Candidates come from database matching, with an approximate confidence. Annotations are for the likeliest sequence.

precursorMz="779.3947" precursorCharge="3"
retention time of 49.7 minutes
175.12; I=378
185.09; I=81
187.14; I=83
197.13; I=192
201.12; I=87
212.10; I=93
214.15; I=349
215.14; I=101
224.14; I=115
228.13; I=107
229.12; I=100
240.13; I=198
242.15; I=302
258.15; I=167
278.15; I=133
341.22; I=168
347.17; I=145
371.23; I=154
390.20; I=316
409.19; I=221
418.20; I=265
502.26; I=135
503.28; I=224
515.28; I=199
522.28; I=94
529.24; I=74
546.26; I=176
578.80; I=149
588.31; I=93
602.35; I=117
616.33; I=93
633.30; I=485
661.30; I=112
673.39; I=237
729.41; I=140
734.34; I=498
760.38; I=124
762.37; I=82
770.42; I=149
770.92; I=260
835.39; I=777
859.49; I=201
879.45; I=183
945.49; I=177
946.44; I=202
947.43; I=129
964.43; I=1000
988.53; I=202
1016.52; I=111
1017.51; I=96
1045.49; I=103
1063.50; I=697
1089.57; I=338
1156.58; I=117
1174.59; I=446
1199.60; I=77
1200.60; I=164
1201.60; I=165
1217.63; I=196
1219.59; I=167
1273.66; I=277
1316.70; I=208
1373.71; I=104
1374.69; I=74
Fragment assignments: y1 (175.12), int TL-28 (187.14), int TL-18 (197.13), int VT (201.12), int TL (215.14), int VE (229.12), b5^2+ (258.15), y3 (347.17), int GVTL (371.23), y8-18^2+ (409.19), y4 (418.20), b5 (515.28), y5-17 (529.24), y5 (546.26), b12-18^2+ (578.80), b6 (616.33), y6 (633.30), b7 (729.41), y7 (734.34), y8 (835.39), b9 (945.49), y9 (964.43), a10 (988.53), b10 (1016.52), y10-18 (1045.49), y10 (1063.50), b12-18 (1156.58), b12 (1174.59), y12 (1219.59), b13 (1273.66)
Leading candidate: KTEGVTLTN(+0.98)ATGVVETTSQAGDR
ID confidence: 0.98
Lower-ranked matches: n/a
Modified residues: deamidation on N9
Monoisotopic mass: 2335.1503 Da
Explained intensity: 58%
Backbone bonds with an ion: 16 of 22
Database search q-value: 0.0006
From protein: Protein kinase C and casein kinase substrate in neurons protein 1 (PACSIN1, A0A6J2DR83)
Protein positions: 322-344
Species: Zalophus californianus
Measured neutral mass: 2335.162 Da
Stretches of unproven order: K1-V5, T8-N9, G21-D22

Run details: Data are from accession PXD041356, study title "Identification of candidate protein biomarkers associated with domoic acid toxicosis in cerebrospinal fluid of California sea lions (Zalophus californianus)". Taxonomy: Zalophus californianus. Sample details: material: cerebrospinal fluid; setting: stranded animals in rehabilitation, collected post-mortem. For digestion, trypsin was used. MS used: Orbitrap Fusion Lumos.